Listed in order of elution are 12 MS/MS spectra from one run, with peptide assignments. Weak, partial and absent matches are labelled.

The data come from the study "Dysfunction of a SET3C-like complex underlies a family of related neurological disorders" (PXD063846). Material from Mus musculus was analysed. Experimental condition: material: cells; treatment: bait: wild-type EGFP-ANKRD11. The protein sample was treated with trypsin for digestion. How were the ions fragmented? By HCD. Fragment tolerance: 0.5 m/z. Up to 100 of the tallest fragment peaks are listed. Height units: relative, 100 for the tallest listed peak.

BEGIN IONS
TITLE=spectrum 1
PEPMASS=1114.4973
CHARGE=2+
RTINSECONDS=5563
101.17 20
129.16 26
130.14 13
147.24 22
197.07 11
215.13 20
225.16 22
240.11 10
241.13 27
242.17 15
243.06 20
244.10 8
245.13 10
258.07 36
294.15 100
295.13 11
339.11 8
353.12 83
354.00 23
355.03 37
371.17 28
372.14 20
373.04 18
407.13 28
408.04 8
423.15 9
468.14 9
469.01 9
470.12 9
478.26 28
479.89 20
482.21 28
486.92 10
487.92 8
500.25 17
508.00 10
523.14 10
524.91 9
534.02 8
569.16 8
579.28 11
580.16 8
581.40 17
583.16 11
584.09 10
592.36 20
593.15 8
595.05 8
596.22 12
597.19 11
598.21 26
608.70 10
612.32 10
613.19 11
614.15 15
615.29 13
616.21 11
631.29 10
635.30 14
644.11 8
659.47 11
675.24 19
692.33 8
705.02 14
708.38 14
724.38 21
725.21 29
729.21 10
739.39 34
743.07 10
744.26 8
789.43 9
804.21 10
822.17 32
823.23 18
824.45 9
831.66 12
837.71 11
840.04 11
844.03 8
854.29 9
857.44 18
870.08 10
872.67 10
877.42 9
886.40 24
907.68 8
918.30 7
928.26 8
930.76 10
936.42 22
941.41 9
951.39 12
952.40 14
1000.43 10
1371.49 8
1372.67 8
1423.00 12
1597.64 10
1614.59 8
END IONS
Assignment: ELQENQDEIENM[+15.9949]MNSIFK
Probability: 0.35
Lower-ranked matches: ELQENQDEIENMM[+31.9898]NAIFK - 0.25; ELQENQDEIENM[+31.9898]MNAIFK - 0.25
Identified fragments for the leading candidate:
294.15 y2
353.12 b3-H2O
739.39 y6
725.21 b6-NH3
482.21 b4-H2O
371.17 b3
407.13 y3
129.16 y1-H2O
886.40 y7
354.00 b3-H2O 13C
225.16 b2-H2O
147.24 y1
724.38 b6-H2O
215.13 a2
243.06 b2
857.44 b7
500.25 b4
614.15 b5
596.22 b5-H2O
1597.64 y13-NH3
1000.43 y8
1371.49 y11
1614.59 y13
1372.67 y11 13C
408.04 y3 13C

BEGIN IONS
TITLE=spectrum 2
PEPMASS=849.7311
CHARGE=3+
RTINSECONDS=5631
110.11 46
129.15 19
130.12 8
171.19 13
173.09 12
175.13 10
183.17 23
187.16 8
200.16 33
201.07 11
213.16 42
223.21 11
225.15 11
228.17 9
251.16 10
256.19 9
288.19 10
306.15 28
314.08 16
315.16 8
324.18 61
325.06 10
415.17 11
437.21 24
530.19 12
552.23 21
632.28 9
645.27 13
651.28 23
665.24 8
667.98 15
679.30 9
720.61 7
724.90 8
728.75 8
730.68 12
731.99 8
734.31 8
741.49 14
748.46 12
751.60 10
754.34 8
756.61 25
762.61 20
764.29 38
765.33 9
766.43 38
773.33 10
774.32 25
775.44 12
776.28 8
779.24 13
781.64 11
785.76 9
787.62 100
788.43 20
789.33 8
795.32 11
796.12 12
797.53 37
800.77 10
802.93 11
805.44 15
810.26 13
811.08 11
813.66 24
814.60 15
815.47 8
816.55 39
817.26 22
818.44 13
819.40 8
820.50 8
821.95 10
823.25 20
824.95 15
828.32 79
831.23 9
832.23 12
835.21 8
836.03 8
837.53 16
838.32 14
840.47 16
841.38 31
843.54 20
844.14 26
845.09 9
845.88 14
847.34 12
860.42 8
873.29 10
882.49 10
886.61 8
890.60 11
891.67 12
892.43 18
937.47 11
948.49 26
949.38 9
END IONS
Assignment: VSHIDVITAEM[+15.9949]AKDFVEDDTTHG picked at isotope +1
Probability: 0.99
Theoretical neutral mass: 2545.1642 Da | Share of listed intensity explained: 43% | Stretches of unproven order: I7-T8, A9-E10, K13-F15, H22-G23
Identified fragments:
787.62 y21 3+
828.32 b15-H2O 2+
324.18 b3
110.11 imm. H
213.16 y2
816.55 y22 3+
764.29 b7 or b14 2+
841.38 y15 2+
306.15 b3-H2O
948.49 y17 2+
774.32 y7
437.21 b4
651.28 b6
552.23 b5
843.54 precursor-H2O 3+
314.08 y3
667.98 y12 2+
741.49 y13 2+
645.27 y6
775.44 y7 13C
530.19 y5
415.17 y4
873.29 y8
632.28 y11 2+
187.16 b2

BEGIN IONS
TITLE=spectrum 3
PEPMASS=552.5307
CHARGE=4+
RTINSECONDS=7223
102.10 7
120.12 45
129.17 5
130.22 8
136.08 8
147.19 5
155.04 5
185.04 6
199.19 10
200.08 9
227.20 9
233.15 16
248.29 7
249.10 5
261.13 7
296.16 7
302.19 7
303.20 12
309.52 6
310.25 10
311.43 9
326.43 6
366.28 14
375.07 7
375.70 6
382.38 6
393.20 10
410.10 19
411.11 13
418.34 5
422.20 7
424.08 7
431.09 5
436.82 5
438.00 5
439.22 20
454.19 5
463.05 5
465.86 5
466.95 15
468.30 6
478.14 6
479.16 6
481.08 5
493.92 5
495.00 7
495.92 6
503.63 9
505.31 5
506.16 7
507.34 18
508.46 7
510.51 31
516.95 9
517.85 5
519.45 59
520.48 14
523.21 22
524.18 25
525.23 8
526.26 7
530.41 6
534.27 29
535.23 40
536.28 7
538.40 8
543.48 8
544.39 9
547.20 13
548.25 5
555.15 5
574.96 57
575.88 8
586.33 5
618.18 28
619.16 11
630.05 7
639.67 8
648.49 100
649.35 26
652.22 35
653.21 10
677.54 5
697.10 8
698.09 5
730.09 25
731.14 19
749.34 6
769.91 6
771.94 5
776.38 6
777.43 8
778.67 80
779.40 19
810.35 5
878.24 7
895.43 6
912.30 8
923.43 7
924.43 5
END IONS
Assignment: TH[+57.0215]NLEPYFESFINNLRR
Probability: 0.50
Lower-ranked matches: [+57.0215]-THNLEPYFESFINNLRR - 0.20
Same sequence; the site is what is uncertain.
Identified fragments for the leading candidate:
648.49 y10 2+
778.67 y12 2+
519.45 y12 3+
574.96 y9 2+
120.12 imm. F
652.22 b5
510.51 y8 2+
730.09 y11 2+
523.21 b4
410.10 b3
466.95 y7 2+
393.20 y6 2+ or b3-NH3
653.21 b5 13C
136.08 imm. Y
912.30 b7
296.16 b2
749.34 b6

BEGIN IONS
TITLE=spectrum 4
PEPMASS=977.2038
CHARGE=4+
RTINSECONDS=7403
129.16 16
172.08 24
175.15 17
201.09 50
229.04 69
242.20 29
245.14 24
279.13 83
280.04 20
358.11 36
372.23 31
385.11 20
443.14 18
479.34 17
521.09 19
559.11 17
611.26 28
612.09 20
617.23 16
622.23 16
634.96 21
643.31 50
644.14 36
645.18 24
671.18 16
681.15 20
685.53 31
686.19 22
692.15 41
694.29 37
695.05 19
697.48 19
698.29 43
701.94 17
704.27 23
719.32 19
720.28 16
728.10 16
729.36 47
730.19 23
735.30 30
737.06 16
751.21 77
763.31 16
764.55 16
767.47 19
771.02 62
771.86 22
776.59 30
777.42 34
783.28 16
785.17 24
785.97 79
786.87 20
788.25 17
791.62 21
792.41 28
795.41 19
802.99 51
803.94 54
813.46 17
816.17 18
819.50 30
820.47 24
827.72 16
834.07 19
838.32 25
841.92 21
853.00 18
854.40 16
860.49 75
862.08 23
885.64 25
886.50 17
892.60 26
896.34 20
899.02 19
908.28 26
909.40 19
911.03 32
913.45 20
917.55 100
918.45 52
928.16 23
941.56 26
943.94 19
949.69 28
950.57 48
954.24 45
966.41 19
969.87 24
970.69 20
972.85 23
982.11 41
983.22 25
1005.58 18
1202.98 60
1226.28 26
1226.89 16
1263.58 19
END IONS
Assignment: VEEITMREEVGNISILQENDFGDFGM[+15.9949]DDREIMR picked at isotope +2
Probability: 0.65
Lower-ranked matches: VEEITMREEVGNISILQENDFGDFGMDDREIM[+15.9949]R picked at isotope +2 - 0.35
Same sequence; the site is what is uncertain.
Identified fragments for the leading candidate:
751.21 b13 2+
860.49 y14 2+
229.04 b2
1202.98 y20 2+
802.99 y13 2+
201.09 a2
643.31 y10 2+
982.11 y16 2+
694.29 b12 2+
358.11 b3
819.50 y6
704.27 y5
175.15 y1

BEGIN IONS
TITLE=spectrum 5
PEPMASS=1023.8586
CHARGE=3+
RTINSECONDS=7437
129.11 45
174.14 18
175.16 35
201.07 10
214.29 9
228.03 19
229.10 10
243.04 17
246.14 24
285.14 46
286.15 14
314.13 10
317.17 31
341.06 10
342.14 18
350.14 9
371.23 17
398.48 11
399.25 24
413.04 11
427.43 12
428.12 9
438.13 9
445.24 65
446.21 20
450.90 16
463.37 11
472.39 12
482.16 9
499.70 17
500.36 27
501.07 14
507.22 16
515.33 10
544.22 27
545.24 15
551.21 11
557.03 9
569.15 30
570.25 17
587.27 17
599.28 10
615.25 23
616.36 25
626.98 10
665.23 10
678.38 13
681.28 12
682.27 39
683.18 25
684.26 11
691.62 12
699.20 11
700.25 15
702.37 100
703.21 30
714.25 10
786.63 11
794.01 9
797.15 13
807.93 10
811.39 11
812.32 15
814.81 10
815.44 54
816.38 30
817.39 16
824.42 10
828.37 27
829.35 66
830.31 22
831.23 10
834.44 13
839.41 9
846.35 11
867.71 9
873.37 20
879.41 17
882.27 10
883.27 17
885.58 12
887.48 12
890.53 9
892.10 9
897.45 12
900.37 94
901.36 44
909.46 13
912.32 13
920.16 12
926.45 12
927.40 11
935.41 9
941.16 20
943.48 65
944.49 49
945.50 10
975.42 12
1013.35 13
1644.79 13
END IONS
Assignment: [+57.0215]-VQNTSLEAIVQNASSDNQGIQLSAVQAAR
Probability: 0.75
Identified fragments:
702.37 y7
900.37 b8
829.35 b7
445.24 y4
943.48 y9
815.44 y8
944.49 y9 13C
285.14 b2
129.11 a1
901.36 b8 13C
682.27 b6-H2O
175.16 y1
317.17 y3
703.21 y7 13C
816.38 y8 13C
500.36 b4
544.22 y5
246.14 y2
399.25 b3
615.25 y6
830.31 b7 13C
446.21 y4 13C
587.27 b5
371.23 a3
700.25 b6
812.32 b7-NH3
1644.79 y16
926.45 y9-NH3
472.39 y9 2+
811.39 b7-H2O

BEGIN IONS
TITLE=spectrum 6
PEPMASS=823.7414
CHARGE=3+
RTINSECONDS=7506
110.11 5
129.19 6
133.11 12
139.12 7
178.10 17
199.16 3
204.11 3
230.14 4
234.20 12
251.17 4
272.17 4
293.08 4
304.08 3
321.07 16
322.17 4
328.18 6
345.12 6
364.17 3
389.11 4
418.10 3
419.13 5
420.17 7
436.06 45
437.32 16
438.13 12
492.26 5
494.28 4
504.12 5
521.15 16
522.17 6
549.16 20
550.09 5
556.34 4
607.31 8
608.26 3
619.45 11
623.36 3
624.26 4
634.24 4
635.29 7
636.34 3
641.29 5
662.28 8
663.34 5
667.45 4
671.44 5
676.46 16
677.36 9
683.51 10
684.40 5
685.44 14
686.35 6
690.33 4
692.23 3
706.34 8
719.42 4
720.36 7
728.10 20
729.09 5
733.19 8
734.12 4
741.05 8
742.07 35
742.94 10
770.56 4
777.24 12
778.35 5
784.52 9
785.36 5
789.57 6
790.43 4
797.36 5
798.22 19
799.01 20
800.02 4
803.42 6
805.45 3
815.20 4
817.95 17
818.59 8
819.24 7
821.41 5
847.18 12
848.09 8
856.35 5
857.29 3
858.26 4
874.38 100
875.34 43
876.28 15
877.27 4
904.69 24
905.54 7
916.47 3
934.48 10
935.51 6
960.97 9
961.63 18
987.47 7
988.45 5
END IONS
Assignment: C[+57.0215]C[+57.0215]DILDVLDKHLIPAANTGESK
Probability: 0.99
Theoretical neutral mass: 2468.2039 Da | Error: -0.6 ppm | Share of listed intensity explained: 55% | Cleavage: one end was not made by the enzyme | Stretches of unproven order: D6-V7, P14-A15, N17-T18, G19-E20, S21-K22
Identified fragments:
874.38 y9
436.06 b3
875.34 y9 13C
742.07 b12 2+
904.69 y17 2+
549.16 b4
798.22 b13 2+
817.95 precursor-H2O 3+
321.07 b2
521.15 y5 or a4
676.46 b11-H2O 2+
685.44 b11 2+
847.18 y16 2+ or b14 2+
777.24 b6 or y8
234.20 y2
619.45 y12 2+
683.51 y13 2+
960.97 y18 2+
741.05 y14 2+
662.28 b5
706.34 y7
987.47 y10
420.17 y4
635.29 y6
345.12 y3-H2O
856.35 y9-H2O
110.11 imm. H
550.09 b4 13C
988.45 y10 13C
797.36 y15 2+
858.26 b7-H2O
636.34 y6 13C
857.29 y9-H2O 13C

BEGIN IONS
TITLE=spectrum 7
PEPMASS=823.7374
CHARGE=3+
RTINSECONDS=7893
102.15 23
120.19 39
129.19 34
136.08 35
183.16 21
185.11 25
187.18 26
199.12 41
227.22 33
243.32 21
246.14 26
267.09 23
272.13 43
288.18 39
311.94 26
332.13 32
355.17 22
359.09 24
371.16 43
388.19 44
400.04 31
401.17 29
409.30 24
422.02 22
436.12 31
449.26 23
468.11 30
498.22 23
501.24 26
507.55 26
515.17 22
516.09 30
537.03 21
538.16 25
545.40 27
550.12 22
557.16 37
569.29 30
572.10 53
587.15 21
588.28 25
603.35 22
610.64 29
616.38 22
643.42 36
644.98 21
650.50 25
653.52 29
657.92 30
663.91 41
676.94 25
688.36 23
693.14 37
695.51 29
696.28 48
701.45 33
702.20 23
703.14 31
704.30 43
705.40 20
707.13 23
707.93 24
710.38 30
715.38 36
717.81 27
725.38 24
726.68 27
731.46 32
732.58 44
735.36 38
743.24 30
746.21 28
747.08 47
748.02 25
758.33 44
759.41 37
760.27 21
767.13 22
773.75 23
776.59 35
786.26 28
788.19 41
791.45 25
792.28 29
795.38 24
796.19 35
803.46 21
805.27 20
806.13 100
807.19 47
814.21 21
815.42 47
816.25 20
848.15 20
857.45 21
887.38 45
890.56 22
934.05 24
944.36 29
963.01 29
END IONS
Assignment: LSAITMALQYGSESEEDAALAAAR picked at isotope +1
Probability: 0.90
Theoretical neutral mass: 2467.1901 Da | Share of listed intensity explained: 11% | Stretches of unproven order: L1-A3, I4-A7, L8-E15, A23-R24
Identified fragments:
887.38 y9
758.33 y8
388.19 y4
272.13 b3
643.42 y7
136.08 imm. Y
501.24 y5
246.14 y2
791.45 b15 2+
688.36 b7

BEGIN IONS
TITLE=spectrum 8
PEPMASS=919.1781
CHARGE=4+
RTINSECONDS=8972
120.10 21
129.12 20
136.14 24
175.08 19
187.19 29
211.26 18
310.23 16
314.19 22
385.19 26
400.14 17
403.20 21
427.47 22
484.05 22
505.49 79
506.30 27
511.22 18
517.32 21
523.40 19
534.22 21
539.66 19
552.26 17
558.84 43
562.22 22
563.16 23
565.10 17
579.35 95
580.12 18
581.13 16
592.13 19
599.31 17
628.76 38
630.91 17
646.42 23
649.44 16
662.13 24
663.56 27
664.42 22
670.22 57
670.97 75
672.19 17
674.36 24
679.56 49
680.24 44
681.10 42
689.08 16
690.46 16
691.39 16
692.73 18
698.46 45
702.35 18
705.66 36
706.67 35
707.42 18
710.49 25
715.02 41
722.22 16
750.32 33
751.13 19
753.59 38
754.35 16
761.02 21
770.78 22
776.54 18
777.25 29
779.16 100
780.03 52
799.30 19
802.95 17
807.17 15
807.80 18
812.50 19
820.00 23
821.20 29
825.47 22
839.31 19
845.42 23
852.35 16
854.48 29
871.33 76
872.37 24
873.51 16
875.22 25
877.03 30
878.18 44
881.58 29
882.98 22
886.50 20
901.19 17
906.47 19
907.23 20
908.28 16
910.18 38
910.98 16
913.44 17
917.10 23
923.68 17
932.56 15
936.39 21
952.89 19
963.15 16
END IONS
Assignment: TIANQAVPFSAC[+57.0215]TMLLDSEVYNMPLESQGDENK picked at isotope +1
Probability: 0.90
Theoretical neutral mass: 3671.6794 Da | Share of listed intensity explained: 15% | Stretches of unproven order: T1-N4, Q5-A6, P8-M23, P24-L25, D30-K33
Identified fragments:
505.49 y4
698.46 b7
558.84 y10 2+
187.19 a2
777.25 y7
506.30 y4 13C
136.14 imm. Y
562.22 y5
120.10 imm. F
906.47 y8
599.31 b6
400.14 b4
690.46 y6

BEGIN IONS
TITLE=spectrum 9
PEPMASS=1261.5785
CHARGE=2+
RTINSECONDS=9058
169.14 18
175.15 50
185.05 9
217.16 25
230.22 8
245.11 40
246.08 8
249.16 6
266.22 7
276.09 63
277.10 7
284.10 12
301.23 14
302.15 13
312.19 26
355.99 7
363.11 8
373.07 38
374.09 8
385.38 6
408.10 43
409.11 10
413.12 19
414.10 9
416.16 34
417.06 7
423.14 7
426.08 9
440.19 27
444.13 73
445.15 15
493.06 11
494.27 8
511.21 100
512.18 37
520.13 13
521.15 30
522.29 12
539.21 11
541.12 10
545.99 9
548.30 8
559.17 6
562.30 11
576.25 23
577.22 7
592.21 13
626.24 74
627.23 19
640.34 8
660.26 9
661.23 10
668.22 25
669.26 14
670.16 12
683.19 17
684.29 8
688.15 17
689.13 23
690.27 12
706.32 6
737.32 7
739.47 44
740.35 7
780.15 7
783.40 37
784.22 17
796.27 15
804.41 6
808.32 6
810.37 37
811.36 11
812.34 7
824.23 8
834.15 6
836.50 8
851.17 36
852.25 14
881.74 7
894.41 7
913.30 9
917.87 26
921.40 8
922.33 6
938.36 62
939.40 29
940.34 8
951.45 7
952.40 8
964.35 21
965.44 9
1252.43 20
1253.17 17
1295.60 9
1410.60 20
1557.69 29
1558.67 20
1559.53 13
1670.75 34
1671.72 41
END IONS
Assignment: C[+57.0215]DPAPFYLFDEIDQALDAQHR picked at isotope +1
Probability: 0.99
Theoretical neutral mass: 2520.1380 Da | Share of listed intensity explained: 58% | Stretches of unproven order: C1-D2, E11-D13
Identified fragments:
511.21 y4
626.24 y5
444.13 b4
276.09 b2
938.36 y8
175.15 y1
739.47 y6
1671.72 y14 13C
373.07 b3
512.18 y4 13C
810.37 y7
851.17 b7
416.16 a4
1670.75 y14
939.40 y8 13C
1557.69 y13
440.19 y3
917.87 y15 2+
312.19 y2
964.35 b8
1410.60 y12
1558.67 y13 13C
627.23 y5 13C
688.15 b6
445.15 b4 13C
852.25 b7 13C
811.36 y7 13C
541.12 b5
426.08 b4-H2O
1295.60 y11
965.44 b8 13C
660.26 a6
374.09 b3 13C
921.40 y8-NH3
740.35 y6 13C
423.14 y3-NH3
706.32 y12 2+
922.33 y8-NH3 13C

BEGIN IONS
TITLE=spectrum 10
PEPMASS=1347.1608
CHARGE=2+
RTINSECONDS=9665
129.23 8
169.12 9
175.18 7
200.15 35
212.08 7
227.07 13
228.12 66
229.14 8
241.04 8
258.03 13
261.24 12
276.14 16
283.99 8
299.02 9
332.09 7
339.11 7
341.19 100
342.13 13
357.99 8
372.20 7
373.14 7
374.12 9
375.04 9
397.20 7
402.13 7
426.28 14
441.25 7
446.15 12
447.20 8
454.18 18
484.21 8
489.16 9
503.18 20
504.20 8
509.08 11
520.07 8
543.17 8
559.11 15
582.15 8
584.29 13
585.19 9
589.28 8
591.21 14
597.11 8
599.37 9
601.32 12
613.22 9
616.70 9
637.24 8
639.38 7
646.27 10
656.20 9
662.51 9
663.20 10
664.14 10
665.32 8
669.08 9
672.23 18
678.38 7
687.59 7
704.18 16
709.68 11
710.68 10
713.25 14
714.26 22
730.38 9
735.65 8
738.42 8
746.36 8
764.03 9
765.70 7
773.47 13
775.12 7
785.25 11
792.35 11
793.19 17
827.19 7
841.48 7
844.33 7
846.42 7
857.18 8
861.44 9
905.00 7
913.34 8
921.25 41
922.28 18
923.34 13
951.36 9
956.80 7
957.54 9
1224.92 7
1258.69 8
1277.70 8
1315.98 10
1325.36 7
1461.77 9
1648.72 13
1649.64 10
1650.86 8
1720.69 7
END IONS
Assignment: NILIM[+15.9949]AGDEASTIAEIIEEC[+57.0215]GGLEK picked at isotope +1
Probability: 0.99
Theoretical neutral mass: 2691.2983 Da | Share of listed intensity explained: 41% | Stretches of unproven order: N1-I2, G7-D8, E9-A10, S11-I17, G22-L23, E24-K25
Identified fragments:
341.19 b3
228.12 b2
921.25 y8
200.15 a2
503.18 y5
672.23 b6
454.18 b4
922.28 y8 13C
276.14 y2
426.28 a4
584.29 b5-NH3
1648.72 y15
258.03 y2-H2O
601.32 b5
446.15 y4
792.35 y7
663.20 y6
646.27 y6-NH3
1649.64 y15 13C
504.20 y5 13C
844.33 b8
372.20 y3-NH3
827.19 b8-NH3
775.12 y7-NH3

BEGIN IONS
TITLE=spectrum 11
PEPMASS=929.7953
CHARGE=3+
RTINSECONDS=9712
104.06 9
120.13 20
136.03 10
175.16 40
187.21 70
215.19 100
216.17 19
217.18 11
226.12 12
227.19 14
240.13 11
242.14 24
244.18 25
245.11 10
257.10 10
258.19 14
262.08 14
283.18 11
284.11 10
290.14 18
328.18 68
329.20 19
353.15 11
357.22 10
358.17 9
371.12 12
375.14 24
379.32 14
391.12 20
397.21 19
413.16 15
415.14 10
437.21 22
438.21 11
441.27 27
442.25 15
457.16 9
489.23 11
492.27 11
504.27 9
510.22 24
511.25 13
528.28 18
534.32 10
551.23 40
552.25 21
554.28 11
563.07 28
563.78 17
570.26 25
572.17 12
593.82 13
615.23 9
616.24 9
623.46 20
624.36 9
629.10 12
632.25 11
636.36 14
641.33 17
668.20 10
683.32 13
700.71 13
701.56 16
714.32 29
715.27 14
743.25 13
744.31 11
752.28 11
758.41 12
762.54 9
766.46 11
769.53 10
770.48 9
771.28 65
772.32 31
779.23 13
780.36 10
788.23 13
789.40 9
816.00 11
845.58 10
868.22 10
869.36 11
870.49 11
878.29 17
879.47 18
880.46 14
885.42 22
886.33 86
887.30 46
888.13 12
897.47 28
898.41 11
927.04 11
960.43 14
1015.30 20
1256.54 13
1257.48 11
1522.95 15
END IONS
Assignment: TLILSLQQLFNEMIQEN[+0.9840]GYNFDR
Probability: 0.90
Theoretical neutral mass: 2786.3585 Da | Error: +2.0 ppm | Share of listed intensity explained: 48% | Stretches of unproven order: T1-L2, L9-F10, E12-M13
Identified fragments:
215.19 b2
886.33 y7
187.21 a2
328.18 b3
771.28 y6
887.30 y7 13C
175.16 y1
551.23 y4
772.32 y6 13C
714.32 y5
897.47 b8
441.27 b4
437.21 y3
1015.30 y8
120.13 imm. F
290.14 y2
528.28 b5
879.47 b8-H2O
641.33 b6
715.27 y5 13C
636.36 b11 2+
1256.54 y10
572.17 y9 2+
1257.48 y10 13C
816.00 y13 2+
766.46 b13 2+
898.41 b8 13C
136.03 imm. Y
769.53 b7
104.06 imm. M

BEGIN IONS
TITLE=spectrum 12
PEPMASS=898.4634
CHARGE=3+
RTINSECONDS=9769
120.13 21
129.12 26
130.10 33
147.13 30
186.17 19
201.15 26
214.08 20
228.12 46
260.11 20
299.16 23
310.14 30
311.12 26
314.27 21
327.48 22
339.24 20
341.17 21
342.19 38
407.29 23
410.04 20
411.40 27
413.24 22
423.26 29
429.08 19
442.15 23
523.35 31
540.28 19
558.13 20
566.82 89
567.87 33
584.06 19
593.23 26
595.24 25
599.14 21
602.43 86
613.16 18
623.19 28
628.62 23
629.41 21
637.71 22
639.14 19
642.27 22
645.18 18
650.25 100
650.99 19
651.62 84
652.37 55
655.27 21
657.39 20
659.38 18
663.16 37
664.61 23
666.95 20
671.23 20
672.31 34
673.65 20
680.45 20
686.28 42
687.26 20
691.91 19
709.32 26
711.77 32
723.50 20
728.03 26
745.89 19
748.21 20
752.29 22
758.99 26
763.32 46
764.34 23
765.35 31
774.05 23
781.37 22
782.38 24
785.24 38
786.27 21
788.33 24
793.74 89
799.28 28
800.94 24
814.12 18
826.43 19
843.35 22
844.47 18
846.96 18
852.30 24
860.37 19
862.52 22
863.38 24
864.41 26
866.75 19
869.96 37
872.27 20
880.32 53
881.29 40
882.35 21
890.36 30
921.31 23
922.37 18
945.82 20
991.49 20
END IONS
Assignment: AGSGGVQEDALM[+15.9949]AVSTLVEVLGGEFLK
Probability: 0.99
Theoretical neutral mass: 2692.3629 Da | Error: +2.0 ppm | Share of listed intensity explained: 24% | Cleavage: one end was not made by the enzyme | Stretches of unproven order: A1-V6, Q7-E8, D9-A10, L11-M12, S15-V18, G23-E24
Identified fragments:
650.25 y6
602.43 b13 2+
651.62 b14 2+
763.32 y7
686.28 b8
147.13 y1
129.12 b2 or y1-H2O
593.23 y5
764.34 y7 13C
407.29 y3
862.52 y8
781.37 y15 2+
120.13 imm. F
687.26 b8 13C
260.11 y2
991.49 y9
872.27 b10
745.89 y14 2+ or b16 2+
429.08 b6